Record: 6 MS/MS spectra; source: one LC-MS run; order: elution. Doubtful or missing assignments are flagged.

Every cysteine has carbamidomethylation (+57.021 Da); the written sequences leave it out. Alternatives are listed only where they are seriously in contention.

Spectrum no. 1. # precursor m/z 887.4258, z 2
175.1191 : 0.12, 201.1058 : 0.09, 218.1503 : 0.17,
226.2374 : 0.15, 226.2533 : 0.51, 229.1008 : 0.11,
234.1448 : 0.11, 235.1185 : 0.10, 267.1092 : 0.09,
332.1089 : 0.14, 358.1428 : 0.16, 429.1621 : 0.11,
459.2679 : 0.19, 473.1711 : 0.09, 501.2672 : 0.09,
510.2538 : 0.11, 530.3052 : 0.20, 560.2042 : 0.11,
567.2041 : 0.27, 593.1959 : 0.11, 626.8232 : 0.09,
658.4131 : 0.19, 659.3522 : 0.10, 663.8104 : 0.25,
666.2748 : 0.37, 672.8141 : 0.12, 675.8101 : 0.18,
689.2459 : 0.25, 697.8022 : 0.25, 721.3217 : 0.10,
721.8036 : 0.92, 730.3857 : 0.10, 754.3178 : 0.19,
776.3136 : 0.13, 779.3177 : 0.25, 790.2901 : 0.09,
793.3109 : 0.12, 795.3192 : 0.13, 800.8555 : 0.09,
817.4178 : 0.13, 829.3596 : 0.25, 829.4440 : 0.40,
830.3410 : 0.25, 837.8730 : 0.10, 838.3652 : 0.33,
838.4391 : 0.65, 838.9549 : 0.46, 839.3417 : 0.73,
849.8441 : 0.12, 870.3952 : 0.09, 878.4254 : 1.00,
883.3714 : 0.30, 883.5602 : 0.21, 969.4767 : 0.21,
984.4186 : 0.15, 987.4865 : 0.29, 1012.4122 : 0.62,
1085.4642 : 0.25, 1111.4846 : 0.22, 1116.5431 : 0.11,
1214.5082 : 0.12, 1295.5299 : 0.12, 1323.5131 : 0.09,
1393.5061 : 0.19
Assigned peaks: 234.1448 y2; 658.4131 y6; 883.5602 y8; 267.1092 b2; 593.1959 b5-18; 793.3109 b7-98; 838.4391 prec-98^2+; 878.4254 prec-18^2+
Proposed peptides: {"EHDNDLS(ph)PKPITLSK": 0.90}
Theoretical neutral mass: 1772.8346 Da

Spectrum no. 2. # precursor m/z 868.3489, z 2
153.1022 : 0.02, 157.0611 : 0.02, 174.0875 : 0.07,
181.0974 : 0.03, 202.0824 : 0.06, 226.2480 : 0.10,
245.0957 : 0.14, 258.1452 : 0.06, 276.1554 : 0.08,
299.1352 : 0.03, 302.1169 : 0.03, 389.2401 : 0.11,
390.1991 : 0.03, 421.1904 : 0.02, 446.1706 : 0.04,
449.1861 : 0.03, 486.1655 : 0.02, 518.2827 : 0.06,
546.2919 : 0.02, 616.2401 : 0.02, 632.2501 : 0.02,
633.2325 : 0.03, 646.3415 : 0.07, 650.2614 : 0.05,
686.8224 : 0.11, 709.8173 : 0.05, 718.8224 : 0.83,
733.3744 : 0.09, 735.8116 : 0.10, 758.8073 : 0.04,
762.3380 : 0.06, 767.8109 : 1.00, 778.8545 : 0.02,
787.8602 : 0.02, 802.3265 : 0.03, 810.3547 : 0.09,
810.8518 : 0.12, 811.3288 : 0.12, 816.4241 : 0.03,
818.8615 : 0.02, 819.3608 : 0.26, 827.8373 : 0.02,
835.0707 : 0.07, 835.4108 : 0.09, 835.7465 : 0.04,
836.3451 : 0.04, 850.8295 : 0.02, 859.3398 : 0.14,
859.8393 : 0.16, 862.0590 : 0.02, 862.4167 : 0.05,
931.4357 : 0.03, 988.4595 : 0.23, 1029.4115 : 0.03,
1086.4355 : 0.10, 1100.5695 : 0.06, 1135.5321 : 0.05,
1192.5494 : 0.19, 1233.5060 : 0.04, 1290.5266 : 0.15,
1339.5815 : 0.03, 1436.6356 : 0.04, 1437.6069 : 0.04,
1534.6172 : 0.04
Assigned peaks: 276.1554 y2; 389.2401 y3; 518.2827 y4; 646.3415 y6; 733.3744 y7; 862.4167 y8; 1029.4115 y9; 1086.4355 y10; 1233.5060 y11; 1290.5266 y12; 1534.6172 y14; 767.8109 y14^2+; 811.3288 y15^2+; 202.0824 b2; 299.1352 b3; 446.1706 b4; 650.2614 b6; 258.1452 y2-18; 931.4357 y9-98; 988.4595 y10-98; 1135.5321 y11-98; 1192.5494 y12-98; 1339.5815 y13-98; 1436.6356 y14-98; 718.8224 y14-98^2+; 735.8116 y14-64^2+; 758.8073 y14-18^2+; 762.3380 y15-98^2+; 802.3265 y15-18^2+; 486.1655 b5-17; 632.2501 b6-18; 633.2325 b6-17; 174.0875 a2; 819.3608 prec-98^2+; 836.3451 prec-64^2+; 859.3398 prec-18^2+; 859.8393 prec-17^2+; 245.0957 int PM(ox); 302.1169 int PM(ox)G; 449.1861 int PM(ox)GF
Proposed peptides: {"NSPM(ox)GFGS(ph)ESGAELEK": 0.99}
Theoretical neutral mass: 1734.6808 Da

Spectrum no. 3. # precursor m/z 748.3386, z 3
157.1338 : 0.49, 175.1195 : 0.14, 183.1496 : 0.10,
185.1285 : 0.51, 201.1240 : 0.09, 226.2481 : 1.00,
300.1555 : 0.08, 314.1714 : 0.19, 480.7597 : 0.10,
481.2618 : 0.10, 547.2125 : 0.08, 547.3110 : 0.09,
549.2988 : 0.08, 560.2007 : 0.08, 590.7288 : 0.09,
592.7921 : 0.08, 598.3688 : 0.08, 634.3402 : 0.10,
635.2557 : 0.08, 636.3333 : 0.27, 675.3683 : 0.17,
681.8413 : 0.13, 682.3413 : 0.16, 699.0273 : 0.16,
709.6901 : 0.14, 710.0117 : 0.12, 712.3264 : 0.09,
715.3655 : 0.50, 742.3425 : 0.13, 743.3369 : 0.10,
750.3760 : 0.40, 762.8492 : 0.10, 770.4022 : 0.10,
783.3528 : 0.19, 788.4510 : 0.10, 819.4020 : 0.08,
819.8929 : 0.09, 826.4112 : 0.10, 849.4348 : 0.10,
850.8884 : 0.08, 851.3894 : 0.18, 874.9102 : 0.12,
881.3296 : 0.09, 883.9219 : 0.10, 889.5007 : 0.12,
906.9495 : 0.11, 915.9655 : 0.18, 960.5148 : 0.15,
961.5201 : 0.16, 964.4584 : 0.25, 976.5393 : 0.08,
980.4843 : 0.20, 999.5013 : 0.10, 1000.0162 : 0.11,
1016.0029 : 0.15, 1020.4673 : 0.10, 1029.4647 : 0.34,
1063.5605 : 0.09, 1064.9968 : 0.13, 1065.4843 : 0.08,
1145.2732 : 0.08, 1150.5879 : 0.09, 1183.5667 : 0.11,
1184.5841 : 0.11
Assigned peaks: 634.3402 y6; 849.4348 y9; 964.4584 y10; 681.8413 y14^2+; 881.3296 b7; 783.3528 b7-98; 682.3413 y14^2+ iso1
Proposed peptides: {"S(ph)IEEENVPTTVDSGAADTTVK": 0.60}

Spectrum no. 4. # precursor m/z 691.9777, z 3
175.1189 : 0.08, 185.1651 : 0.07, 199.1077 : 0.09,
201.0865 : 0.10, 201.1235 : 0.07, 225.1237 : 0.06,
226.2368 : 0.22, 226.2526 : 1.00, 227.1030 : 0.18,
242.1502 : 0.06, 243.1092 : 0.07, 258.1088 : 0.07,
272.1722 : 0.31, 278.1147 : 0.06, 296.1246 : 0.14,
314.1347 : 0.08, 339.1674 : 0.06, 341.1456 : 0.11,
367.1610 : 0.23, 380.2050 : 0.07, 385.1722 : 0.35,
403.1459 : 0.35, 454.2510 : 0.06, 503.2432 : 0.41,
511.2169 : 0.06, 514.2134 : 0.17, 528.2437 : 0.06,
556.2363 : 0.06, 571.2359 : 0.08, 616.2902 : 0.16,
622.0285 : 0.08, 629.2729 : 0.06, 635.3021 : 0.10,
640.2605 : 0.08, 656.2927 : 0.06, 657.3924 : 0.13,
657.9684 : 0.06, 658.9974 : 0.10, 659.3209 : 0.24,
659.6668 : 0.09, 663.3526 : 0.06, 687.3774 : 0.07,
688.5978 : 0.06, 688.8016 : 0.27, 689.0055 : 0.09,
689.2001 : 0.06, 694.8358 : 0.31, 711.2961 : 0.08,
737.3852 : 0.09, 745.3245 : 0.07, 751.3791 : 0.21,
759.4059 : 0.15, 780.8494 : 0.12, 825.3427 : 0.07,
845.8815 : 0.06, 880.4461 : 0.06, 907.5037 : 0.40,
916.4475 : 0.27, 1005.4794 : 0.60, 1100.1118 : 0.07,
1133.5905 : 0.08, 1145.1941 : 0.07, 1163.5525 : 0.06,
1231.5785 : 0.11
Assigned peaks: 175.1189 y1; 272.1722 y2; 1005.4794 y8; 503.2432 y8^2+; 1231.5785 y10; 616.2902 y10^2+; 780.8494 y14^2+; 314.1347 b3; 385.1722 b4; 514.2134 b5; 571.2359 b6; 907.5037 y8-98; 454.2510 y8-98^2+; 1133.5905 y10-98; 296.1246 b3-18; 367.1610 b4-18; 640.2605 b7-18; 711.2961 b8-18; 825.3427 b9-18; 659.3209 prec-98^3+; 199.1077 int PE-28; 201.0865 int AE; 227.1030 int PE; 242.1502 int QI; 258.1088 int AEG; 341.1456 int NPE
Proposed peptides: {"(pyro)-QTTAEGSANPEPDQILS(ph)PR": 0.90}
Theoretical neutral mass: 2072.9052 Da

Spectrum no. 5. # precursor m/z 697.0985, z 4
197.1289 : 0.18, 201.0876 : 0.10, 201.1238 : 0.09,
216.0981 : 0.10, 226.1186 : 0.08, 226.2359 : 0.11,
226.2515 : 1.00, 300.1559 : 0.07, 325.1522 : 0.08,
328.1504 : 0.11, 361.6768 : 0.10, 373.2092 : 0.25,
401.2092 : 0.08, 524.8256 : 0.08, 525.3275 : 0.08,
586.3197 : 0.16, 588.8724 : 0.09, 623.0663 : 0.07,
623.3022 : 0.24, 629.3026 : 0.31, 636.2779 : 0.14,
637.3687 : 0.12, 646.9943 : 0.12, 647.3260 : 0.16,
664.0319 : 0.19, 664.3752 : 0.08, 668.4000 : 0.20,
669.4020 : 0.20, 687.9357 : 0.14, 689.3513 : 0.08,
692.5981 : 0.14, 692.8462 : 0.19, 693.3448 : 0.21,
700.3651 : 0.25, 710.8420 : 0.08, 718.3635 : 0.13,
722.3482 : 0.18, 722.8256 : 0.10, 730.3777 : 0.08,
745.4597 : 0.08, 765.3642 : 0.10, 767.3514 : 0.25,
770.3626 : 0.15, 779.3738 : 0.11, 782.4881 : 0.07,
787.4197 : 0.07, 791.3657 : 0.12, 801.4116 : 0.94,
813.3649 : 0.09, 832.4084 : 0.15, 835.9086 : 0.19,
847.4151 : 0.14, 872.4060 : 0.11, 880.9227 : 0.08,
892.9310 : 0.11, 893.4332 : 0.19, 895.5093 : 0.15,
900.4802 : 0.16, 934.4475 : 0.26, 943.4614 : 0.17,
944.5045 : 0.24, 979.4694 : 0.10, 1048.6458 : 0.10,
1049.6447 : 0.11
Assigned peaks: 586.3197 y6; 700.3651 y7; 801.4116 y8; 401.2092 y8^2+; 900.4802 y9; 832.4084 b7; 722.8256 b13^2+; 779.3738 b14^2+; 835.9086 b15^2+; 892.9310 b16^2+; 943.4614 b17^2+; 629.3026 b17^3+; 730.3777 b14-98^2+; 770.3626 b14-18^2+; 934.4475 b17-18^2+; 692.5981 prec-18^4+; 692.8462 prec-17^4+; 893.4332 b16^2+ iso1
Proposed peptides: {"GRLS(ph)PIQPSHGM(ox)SILNTVTNGPDGLK": 0.85}
Theoretical neutral mass: 2784.3630 Da

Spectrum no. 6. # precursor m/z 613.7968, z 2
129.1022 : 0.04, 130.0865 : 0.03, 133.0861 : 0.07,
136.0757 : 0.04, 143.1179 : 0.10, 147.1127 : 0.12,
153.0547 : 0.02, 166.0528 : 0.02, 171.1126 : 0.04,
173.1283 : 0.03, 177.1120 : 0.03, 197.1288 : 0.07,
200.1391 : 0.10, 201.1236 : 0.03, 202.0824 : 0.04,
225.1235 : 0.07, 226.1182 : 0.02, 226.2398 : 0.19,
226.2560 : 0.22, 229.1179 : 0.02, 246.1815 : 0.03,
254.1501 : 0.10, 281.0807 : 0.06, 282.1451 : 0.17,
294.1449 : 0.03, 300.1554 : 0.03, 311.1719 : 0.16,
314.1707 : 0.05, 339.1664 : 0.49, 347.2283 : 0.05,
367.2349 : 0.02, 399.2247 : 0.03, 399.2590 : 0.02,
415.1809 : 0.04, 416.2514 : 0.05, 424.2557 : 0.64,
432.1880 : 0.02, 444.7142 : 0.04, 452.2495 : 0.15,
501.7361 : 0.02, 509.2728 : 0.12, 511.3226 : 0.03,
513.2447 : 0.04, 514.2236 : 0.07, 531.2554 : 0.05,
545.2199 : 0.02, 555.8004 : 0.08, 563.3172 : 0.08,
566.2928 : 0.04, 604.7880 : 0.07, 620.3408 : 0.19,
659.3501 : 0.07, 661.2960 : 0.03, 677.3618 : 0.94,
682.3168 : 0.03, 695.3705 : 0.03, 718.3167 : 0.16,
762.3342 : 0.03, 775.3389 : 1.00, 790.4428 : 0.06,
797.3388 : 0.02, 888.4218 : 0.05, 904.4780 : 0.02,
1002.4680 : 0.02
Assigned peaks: 147.1127 y1; 246.1815 y2; 347.2283 y3; 514.2236 y4; 661.2960 y5; 718.3167 y6; 775.3389 y7; 888.4218 y8; 444.7142 y8^2+; 1002.4680 y10; 501.7361 y10^2+; 225.1235 b2; 282.1451 b3; 339.1664 b4; 452.2495 b5; 509.2728 b6; 566.2928 b7; 129.1022 y1-18; 130.0865 y1-17; 416.2514 y4-98; 563.3172 y5-98; 620.3408 y6-98; 677.3618 y7-98; 790.4428 y8-98; 197.1288 a2; 254.1501 a3; 311.1719 a4; 424.2557 a5; 604.7880 prec-18^2+; 143.1179 int LG-28; 171.1126 int LG; 173.1283 int TV-28; 201.1236 int TV
Proposed peptides: {"(pyro)-QLGGIGGFS(ph)TVK": 0.98}
Theoretical neutral mass: 1225.5744 Da

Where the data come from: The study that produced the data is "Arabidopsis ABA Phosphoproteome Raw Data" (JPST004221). The sample is from Arabidopsis thaliana. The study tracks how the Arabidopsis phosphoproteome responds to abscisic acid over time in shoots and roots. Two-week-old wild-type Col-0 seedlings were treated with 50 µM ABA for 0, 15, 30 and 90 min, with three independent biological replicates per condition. Recorded for this sample: strain: Col-0; genotype: wild type; material: shoot; treatment: abscisic acid (ABA); dose: 50 µM; time: 90 min; extract: phosphopeptide enrichment (HAMMOC). Peptides were generated by digestion with trypsin. The mass spectrometer used was Q Exactive, with HCD as the fragmentation method.